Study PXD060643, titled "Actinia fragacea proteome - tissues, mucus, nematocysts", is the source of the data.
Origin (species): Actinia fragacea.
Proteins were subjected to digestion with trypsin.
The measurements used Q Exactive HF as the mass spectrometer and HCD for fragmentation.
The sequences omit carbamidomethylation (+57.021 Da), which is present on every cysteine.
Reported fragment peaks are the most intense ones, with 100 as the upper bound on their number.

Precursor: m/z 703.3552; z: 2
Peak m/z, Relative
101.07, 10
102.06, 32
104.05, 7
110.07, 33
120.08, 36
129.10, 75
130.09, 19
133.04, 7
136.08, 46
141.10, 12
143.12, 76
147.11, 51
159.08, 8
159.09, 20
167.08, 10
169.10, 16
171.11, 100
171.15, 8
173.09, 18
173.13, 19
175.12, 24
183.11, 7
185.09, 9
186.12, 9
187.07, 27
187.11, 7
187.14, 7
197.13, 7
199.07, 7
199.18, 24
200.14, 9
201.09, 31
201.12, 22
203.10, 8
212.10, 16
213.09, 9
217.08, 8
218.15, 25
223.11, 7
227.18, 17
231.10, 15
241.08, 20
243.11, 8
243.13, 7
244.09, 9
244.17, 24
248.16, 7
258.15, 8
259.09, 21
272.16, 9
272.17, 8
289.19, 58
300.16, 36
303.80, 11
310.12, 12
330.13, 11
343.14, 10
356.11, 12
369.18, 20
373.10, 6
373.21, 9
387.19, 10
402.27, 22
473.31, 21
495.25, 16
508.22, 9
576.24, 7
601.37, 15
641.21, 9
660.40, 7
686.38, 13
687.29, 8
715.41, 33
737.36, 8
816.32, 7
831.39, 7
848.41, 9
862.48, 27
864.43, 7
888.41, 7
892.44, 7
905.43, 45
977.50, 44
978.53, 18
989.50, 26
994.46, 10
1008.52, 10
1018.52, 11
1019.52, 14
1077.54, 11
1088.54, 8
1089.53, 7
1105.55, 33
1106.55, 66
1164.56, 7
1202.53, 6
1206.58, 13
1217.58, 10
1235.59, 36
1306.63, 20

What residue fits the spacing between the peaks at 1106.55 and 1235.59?
The gap comes to 129.04. The residue that fits is glutamate (E), residue mass 129.04.

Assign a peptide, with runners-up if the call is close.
{"VAEEDFNQALAAK": "99%"}

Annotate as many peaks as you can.
171.11 b2; 143.12 a2; 129.10 y1-H2O; 1106.55 y10; 289.19 y3; 147.11 y1; 977.50 y9; 300.16 b3; 120.08 imm. F; 1235.59 y11; 715.41 y7; 102.06 imm. E; 201.09 AE internal; 862.48 y8; 218.15 y2; 201.12 y2-NH3; 402.27 y4; 259.09 EE internal; 473.31 y5; 1306.63 y12; 241.08 EE-H2O internal; 130.09 y1-NH3; 173.09 AE-CO internal; 601.37 y6; 231.10 EE-CO internal; 330.13 AEE internal; 101.07 imm. Q; 1217.58 y11-H2O; 272.16 a3; 200.14 y2-H2O; 1088.54 y10-H2O; 243.11 NQ internal; 1089.53 y10-NH3

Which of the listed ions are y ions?
y1, y2, y3, y4, y5, y6, y7, y8, y9, y10, y11 and y12.

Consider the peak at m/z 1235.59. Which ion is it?
At m/z 1235.59 the ion is y11, which denotes the last 11 residues (EEDFNQALAAK), charge 1+.

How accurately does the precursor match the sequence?
The error is +5.2 ppm, given a calculated m/z of 703.3515.

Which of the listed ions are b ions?
b2 and b3.